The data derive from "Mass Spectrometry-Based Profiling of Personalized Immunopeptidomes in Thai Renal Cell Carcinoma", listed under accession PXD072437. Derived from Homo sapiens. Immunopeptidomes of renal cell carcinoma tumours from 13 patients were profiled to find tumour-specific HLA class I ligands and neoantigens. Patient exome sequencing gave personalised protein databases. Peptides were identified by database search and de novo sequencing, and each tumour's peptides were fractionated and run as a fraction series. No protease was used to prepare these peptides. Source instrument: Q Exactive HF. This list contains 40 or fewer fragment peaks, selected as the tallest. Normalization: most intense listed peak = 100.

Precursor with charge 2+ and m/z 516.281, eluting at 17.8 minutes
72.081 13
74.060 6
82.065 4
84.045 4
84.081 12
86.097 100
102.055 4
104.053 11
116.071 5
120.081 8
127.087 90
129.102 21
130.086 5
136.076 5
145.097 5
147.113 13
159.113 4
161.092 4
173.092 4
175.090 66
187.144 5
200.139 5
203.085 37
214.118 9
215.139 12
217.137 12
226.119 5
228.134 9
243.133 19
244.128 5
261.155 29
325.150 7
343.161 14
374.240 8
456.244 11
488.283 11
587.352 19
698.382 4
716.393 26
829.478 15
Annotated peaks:
- y1, 147.113
- y2, 261.155
- y3, 374.240
- y4, 488.283
- y5, 587.352
- y6, 716.393
- y7, 829.478
- b2, 203.085
- y1-18, 129.102
- y1-17, 130.086
- y2-17, 244.128
- y6-18, 698.382
- a2, 175.090
- int(NI-28), 200.139
- int(VN), 214.118
- int(IE-28), 215.139
- int(NI), 228.134
- int(IE), 243.133
- int(EVN-18), 325.150
- int(EVN), 343.161
- int(IEVN), 456.244
- V immonium, 72.081
- E-18 immonium, 84.045
- K-17 immonium, 84.081
- L/I immonium, 86.097
- E immonium, 102.055
- M immonium, 104.053
Peptide call: AMIEVNINK
Posterior probability: 99%
Mods: none
Elemental formula: C44H78N12O14S
Calculated monoisotopic mass: 1030.5481 Da
Intensity explained: 76%
Bond coverage: 7 of 8
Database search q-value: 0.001
Protein match: 3-hydroxy-3-methylglutaryl-coenzyme A reductase (HMGCR, P04035)
Organism: Homo sapiens
Neutral mass: 1030.547 Da
Order taken from the database: A1-M2